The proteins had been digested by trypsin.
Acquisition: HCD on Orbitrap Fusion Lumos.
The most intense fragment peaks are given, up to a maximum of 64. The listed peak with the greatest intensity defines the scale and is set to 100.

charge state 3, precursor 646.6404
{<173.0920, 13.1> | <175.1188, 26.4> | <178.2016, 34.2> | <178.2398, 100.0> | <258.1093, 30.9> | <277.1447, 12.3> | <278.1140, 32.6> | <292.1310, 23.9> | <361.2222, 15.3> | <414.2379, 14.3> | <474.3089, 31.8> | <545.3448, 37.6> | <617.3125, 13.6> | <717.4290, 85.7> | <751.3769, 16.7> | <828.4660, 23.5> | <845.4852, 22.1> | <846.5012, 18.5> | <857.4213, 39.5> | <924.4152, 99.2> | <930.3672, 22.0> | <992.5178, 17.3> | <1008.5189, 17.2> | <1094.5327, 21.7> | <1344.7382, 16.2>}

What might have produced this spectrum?
1. YNFDDFGAYQATALSVR (confidence 99%)

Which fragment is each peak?
175.1188  y1
278.1140  b2
292.1310  int(GAY)
361.2222  y3
414.2379  y8-H2O 2+
474.3089  y4
545.3448  y5
717.4290  y7
828.4660  y8-NH3
845.4852  y8
930.3672  b8